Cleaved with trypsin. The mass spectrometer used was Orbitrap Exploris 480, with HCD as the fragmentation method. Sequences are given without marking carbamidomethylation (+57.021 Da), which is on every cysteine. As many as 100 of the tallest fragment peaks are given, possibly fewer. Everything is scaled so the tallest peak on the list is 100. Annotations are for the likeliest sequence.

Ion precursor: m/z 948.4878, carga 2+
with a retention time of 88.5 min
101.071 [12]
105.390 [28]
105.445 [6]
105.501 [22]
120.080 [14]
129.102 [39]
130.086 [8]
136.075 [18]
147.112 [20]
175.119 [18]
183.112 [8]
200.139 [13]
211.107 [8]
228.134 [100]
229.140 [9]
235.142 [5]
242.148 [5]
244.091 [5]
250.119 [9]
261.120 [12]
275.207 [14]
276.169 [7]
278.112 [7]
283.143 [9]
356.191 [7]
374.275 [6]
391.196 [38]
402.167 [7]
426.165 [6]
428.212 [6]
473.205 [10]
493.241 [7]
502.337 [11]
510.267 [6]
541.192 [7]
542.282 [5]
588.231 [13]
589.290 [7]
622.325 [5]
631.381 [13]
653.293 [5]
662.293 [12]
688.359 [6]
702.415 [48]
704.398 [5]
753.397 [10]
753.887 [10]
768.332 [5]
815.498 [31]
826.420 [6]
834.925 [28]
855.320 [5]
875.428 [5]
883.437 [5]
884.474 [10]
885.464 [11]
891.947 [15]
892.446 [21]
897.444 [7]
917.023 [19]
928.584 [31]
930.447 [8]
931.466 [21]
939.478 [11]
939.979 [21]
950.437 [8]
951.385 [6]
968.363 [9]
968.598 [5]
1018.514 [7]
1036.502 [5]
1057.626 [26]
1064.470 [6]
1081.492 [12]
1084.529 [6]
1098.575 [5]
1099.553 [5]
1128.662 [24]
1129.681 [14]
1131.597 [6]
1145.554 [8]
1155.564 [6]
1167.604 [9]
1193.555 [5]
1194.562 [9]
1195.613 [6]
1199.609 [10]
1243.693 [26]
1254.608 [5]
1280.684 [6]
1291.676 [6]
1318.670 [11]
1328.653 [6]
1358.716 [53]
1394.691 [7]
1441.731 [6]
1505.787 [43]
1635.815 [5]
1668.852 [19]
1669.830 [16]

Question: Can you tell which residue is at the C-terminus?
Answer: Lysine (K).

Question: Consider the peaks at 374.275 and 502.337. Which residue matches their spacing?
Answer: The separation is 128.062, consistent with glutamine (Q) at residue mass 128.059.

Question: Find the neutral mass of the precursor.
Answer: 1894.961 Da, which is the difference m/z − 1.00728 multiplied by 2.

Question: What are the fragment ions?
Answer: y1 +K = 147.11; y2 +K = 275.21; y3 +V = 374.28; y4 +Q = 502.34; y5 +E = 631.38; y6 +A = 702.42; y7 +I = 815.50; y8 +L = 928.58; y9 +E = 1057.63; y10 +A = 1128.66; y11 +D = 1243.69; y12 +D = 1358.72; y13 +F = 1505.79; y13²⁺ = 753.40; y14 +Y = 1668.85; y14²⁺ = 834.93; y15²⁺ +N = 891.95; b2 +IN = 228.13; b3 +Y = 391.20; b5 +FD = 653.29; b6 +D = 768.33; b9 +AEL = 1081.49; b10 +I = 1194.56; b15²⁺ = 875.43; y1-H2O = 129.10; y1-NH3 = 130.09; y14-NH3²⁺ = 826.42; y15-NH3²⁺ = 883.44; b2-NH3 = 211.11; b8-NH3 = 951.39; b9-NH3 = 1064.47; a2 = 200.14; parent-H2O²⁺ = 939.48; parent-NH3²⁺ = 939.98; NY-CO internal = 250.12; NY internal = 278.11; YFD internal = 426.17; AEQV internal = 428.21; YFDD internal = 541.19; immonium Q = 101.07; immonium F = 120.08; immonium Y = 136.08; y15²⁺ 13C = 892.45

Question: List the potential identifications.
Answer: INYFDDAELIAEQVKK
Reliability: secure, 99%
Alternatives: nothing close

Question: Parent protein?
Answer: Tryptophan--tRNA ligase (HMPREF2531_00559, A0A139LT57, Bacteroides intestinalis), residues 345 to 360.

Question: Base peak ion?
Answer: m/z 228.134 represents b2, namely the first 2 residues (IN), charge 1+.